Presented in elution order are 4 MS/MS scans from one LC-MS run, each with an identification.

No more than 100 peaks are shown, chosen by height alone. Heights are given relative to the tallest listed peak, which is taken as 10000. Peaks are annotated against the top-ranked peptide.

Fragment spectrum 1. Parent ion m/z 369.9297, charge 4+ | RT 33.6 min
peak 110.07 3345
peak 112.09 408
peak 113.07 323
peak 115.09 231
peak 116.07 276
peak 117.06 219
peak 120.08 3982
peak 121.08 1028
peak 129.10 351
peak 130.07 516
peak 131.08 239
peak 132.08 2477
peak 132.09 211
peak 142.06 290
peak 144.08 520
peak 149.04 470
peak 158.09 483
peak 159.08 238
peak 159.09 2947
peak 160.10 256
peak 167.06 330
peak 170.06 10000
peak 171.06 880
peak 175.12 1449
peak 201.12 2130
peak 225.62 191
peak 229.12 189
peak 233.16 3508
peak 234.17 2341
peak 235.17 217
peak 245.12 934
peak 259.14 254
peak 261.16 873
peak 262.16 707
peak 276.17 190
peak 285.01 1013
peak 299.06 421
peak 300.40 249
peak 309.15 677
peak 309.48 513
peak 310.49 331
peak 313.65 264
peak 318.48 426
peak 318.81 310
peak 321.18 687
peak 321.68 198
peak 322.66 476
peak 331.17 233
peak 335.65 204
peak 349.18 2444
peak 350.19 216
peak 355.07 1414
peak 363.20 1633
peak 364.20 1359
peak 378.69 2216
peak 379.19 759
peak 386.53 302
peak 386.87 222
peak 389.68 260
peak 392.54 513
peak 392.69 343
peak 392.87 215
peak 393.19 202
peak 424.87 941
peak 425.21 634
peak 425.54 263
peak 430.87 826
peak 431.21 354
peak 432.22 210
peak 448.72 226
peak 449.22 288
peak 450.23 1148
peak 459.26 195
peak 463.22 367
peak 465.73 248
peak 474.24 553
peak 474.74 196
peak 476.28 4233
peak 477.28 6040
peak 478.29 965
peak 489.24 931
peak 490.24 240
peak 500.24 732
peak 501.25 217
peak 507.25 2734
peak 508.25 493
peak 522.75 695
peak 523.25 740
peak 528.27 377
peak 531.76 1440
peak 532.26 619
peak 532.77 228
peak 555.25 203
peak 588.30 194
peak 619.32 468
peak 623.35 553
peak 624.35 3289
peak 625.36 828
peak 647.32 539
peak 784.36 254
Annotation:
y(1) 175.12
y(3) 349.18
y(4) 450.23
y(4)^2+ 225.62
y(5) 507.25
y(6)^2+ 322.66
y(8)^2+ 474.24
y(9)^2+ 531.76
y(10)^2+ 588.30
y(10)^3+ 392.54
y(11)^3+ 430.87
y(1)-17 158.09
y(2)-17 245.12
y(3)-18 331.17
y(4)-18 432.22
y(5)-18 489.24
y(6)-18^2+ 313.65
y(8)-17^2+ 465.73
y(9)-18^2+ 522.75
y(9)-17^2+ 523.25
DLDR internal 500.24
Imm-H 110.07
Imm-R-17 112.09
Imm-F 120.08
Imm-W 159.09
Imm-F M+1 121.08
Imm-W M+1 160.10
y(3) M+1 350.19
y(10)^3+ M+1 392.87
y(11)^3+ M+1 431.21
y(8)^2+ M+1 474.74
y(5)-18 M+1 490.24
DLDR internal M+1 501.25
y(5) M+1 508.25
y(9)^2+ M+1 532.26
Candidates: {"WDLDRFHGTSSR": "99%"}

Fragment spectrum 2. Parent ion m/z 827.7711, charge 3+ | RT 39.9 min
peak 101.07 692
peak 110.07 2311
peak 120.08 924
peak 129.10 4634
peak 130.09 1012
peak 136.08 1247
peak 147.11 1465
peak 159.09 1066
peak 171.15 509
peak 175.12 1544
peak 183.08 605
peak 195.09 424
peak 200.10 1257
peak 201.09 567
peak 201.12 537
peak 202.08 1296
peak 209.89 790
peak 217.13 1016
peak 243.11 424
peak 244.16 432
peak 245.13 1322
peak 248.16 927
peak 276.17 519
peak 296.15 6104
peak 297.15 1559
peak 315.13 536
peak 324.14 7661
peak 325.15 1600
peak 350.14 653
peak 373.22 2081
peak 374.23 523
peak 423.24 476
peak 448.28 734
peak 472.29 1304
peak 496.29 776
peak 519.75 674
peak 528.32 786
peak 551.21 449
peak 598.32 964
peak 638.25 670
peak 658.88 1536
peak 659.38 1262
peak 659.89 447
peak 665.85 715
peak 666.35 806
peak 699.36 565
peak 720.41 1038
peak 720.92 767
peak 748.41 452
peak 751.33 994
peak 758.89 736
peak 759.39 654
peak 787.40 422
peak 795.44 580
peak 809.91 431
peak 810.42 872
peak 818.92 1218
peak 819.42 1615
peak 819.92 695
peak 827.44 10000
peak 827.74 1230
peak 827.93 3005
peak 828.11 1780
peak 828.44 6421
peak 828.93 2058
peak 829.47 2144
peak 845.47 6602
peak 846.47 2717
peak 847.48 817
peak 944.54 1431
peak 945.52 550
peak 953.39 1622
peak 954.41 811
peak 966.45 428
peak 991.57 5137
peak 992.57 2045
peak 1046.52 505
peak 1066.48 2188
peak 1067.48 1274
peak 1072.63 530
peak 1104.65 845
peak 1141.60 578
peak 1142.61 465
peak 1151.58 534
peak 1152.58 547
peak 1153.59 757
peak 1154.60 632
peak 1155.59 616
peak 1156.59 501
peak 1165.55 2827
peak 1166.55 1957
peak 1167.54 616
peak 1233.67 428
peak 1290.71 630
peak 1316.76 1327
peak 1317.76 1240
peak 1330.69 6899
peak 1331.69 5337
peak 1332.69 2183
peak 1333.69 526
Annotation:
y(1) 147.11
y(2) 248.16
y(4) 448.28
y(7) 748.41
y(8) 845.47
y(8)^2+ 423.24
y(9) 944.54
y(10) 1072.63
y(12) 1316.76
y(12)^2+ 658.88
y(21)^2+ 1141.60
b(2) 200.10
b(3) 315.13
b(6) 638.25
b(7) 751.33
b(9) 953.39
b(10) 1066.48
b(11) 1165.55
b(15)^2+ 818.92
y(1)-18 129.10
y(1)-17 130.09
b(2)-17 183.08
b(15)-18^2+ 809.91
PFK internal 373.22
VPFK internal 472.29
PGKDTV internal 598.32
Imm-Q 101.07
Imm-H 110.07
Imm-F 120.08
PFK internal M+1 374.23
y(12)^2+ M+1 659.38
y(12)^2+ M+2 659.89
y(8) M+1 846.47
y(8) M+2 847.48
b(10) M+1 1067.48
b(11) M+1 1166.55
y(12) M+1 1317.76
Candidates: {"AQDEGHLSDIVPFKVPGKDTVTK": "99%"}

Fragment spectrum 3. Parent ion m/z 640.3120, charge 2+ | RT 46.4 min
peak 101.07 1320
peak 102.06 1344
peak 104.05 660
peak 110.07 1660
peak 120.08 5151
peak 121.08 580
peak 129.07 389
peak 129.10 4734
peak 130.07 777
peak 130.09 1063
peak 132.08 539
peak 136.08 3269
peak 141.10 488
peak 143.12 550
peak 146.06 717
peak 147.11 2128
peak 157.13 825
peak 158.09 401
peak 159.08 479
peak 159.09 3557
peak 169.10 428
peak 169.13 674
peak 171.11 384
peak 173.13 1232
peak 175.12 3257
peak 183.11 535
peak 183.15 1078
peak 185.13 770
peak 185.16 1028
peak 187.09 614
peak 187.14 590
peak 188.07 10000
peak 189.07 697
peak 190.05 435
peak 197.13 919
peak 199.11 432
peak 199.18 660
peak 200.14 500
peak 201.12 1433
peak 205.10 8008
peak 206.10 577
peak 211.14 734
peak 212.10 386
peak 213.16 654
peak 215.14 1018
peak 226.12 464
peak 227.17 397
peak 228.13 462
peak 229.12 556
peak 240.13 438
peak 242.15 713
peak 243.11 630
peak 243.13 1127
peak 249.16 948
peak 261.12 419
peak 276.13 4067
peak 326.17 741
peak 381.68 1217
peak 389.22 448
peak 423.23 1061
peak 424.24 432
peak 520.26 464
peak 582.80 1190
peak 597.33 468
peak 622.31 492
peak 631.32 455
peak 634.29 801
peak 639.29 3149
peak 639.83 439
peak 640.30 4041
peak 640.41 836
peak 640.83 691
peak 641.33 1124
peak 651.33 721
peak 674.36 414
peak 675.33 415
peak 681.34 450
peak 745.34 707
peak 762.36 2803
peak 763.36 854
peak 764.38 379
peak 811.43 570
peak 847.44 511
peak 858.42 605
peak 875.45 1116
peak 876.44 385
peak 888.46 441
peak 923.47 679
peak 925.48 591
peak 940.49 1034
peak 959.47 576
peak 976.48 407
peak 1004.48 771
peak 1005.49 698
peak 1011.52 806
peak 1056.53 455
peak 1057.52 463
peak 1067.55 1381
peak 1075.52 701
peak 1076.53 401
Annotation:
y(1) 205.10
y(2) 276.13
b(3) 389.22
b(4) 520.26
b(6) 762.36
b(6)^2+ 381.68
b(8) 1004.48
b(9) 1075.52
y(1)-18 187.09
b(6)-17 745.34
b(7)-17 858.42
b(8)-64 940.49
b(9)-64 1011.52
b(9)-18 1057.52
Imm-Q 101.07
Imm-E 102.06
Imm-M 104.05
Imm-W 159.09
y(1) M+1 206.10
b(6) M+1 763.36
b(8) M+1 1005.49
b(9) M+1 1076.53
Candidates: {"KLM[Oxidation]MNQLEAW": "90%", "KLMM[Oxidation]NQLEAW": "10%"}
The peaks do not settle the modification site.

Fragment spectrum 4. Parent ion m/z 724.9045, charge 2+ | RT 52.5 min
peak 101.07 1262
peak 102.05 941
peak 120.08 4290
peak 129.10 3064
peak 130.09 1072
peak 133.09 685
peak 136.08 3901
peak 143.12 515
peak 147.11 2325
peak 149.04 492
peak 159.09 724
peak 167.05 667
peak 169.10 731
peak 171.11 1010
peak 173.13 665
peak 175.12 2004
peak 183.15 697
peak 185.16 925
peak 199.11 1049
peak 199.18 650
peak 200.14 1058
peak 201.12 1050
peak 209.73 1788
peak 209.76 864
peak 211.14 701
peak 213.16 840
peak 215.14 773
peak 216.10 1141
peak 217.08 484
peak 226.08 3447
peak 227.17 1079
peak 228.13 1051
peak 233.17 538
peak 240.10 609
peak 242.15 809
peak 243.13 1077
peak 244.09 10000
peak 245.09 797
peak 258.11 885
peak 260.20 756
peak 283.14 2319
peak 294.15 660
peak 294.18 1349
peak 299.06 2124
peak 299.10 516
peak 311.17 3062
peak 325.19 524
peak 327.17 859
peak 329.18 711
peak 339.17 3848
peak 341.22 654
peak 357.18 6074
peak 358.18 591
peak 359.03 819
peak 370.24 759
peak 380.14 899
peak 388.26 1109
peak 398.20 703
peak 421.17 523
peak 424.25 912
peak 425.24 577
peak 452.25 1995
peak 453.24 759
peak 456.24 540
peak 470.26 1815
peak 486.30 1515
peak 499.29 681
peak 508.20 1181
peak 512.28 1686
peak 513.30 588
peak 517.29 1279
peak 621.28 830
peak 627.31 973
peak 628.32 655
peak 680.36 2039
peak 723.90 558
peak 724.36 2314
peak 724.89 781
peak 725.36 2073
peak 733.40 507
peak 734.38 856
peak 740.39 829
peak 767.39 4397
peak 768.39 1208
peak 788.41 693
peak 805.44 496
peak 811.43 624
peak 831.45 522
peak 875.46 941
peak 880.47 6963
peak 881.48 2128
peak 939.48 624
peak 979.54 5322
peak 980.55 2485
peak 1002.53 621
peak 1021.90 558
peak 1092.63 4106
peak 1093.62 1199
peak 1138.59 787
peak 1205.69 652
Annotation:
y(1) 147.11
y(2) 260.20
y(3) 388.26
y(4) 517.29
y(5) 680.36
y(6) 767.39
y(7) 880.47
y(8) 979.54
y(9) 1092.63
b(2) 244.09
b(3) 357.18
b(4) 470.26
y(1)-18 129.10
y(1)-17 130.09
y(3)-18 370.24
y(4)-18 499.29
b(2)-18 226.08
b(3)-18 339.17
b(4)-18 452.25
b(4)-17 453.24
a(1) 102.05
a(2) 216.10
a(3) 329.18
LS-28 internal 173.13
LV-28 internal 185.16
IL-28 internal 199.18
NI-28 internal 200.14
LS internal 201.12
LV internal 213.16
IL internal 227.17
NI internal 228.13
EQ-18 internal 240.10
QL internal 242.15
EQ internal 258.11
NIL internal 341.22
SYE internal 380.14
YEQ internal 421.17
SYEQ internal 508.20
Imm-Q 101.07
Imm-Y 136.08
b(2) M+1 245.09
b(3) M+1 358.18
y(6) M+1 768.39
y(7) M+1 881.48
y(8) M+1 980.55
Candidates: {"ENILVLSYEQLK": "99%"}

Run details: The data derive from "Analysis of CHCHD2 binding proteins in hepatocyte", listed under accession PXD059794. Sample: Mus musculus. Sample conditions: material: primary hepatocytes; genotype: overexpression of human CHCHD2 (adenovirus); extract: co-immunoprecipitation eluate. Proteins were digested with trypsin. Acquisition instrument: Q Exactive HF.